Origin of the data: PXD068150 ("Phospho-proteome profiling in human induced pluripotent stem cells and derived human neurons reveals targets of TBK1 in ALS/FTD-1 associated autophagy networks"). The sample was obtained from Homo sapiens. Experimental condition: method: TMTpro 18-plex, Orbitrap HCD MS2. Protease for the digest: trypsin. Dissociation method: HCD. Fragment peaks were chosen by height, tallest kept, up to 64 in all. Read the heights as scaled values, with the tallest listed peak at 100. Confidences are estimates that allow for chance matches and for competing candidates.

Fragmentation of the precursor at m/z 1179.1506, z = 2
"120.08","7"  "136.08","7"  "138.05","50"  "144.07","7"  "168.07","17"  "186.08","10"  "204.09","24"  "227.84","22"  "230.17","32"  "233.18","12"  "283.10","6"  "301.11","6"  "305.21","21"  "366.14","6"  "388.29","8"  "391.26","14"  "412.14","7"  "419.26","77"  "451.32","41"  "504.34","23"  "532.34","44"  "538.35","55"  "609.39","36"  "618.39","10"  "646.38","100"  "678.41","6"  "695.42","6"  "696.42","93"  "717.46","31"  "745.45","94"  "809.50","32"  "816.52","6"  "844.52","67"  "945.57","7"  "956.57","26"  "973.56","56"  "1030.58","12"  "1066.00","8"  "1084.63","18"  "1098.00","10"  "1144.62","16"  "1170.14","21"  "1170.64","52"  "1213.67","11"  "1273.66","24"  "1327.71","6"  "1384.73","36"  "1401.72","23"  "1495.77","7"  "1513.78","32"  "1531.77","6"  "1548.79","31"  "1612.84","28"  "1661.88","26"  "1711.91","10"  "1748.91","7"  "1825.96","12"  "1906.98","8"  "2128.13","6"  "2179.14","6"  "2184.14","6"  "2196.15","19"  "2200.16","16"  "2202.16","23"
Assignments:
| m/z | ion |
|---|---|
| 451.32 | y1 |
| 538.35 | y2 |
| 609.39 | y3 |
| 696.42 | y4 |
| 809.50 | y5 |
| 956.57 | y6 |
| 1084.63 | y7 |
| 1213.67 | y8 |
| 1327.71 | y9 |
| 1384.73 | y10 |
| 1513.78 | y11 |
| 1612.84 | y12 |
| 1711.91 | y13 |
| 1825.96 | y14 |
| 419.26 | b1 |
| 532.34 | b2 |
| 646.38 | b3 |
| 745.45 | b4 |
| 844.52 | b5 |
| 973.56 | b6 |
| 1030.58 | b7 |
| 1144.62 | b8 |
| 1273.66 | b9 |
| 1401.72 | b10 |
| 1548.79 | b11 |
| 1661.88 | b12 |
| 1748.91 | b13 |
| 1906.98 | b15 |
| 678.41 | y4-H2O |
| 1495.77 | y11-H2O |
| 1531.77 | b11-NH3 |
| 391.26 | a1 |
| 504.34 | a2 |
| 618.39 | a3 |
| 717.46 | a4 |
| 816.52 | a5 |
| 945.57 | a6 |
| 1170.14 | parent-H2O 2+ |
| 1170.64 | parent-NH3 2+ |
| 283.10 | int(EGN-H2O) |
| 301.11 | int(EGN) |
| 120.08 | immonium F |
| 305.21 | whole tag |
Rank 1: (tmtpro)-NINVVEGNEQFISASK(tmtpro) [very strong, 99%]
Elemental formula: C91[13C]14H171N23[15N]4O33
Theoretical neutral mass: 2356.2884 Da
Precursor mass error: -0.7 ppm
Backbone bonds with an ion: 15 of 15
Organism: Bos taurus
Specificity: one end was not made by the enzyme
Order not shown by the fragments: none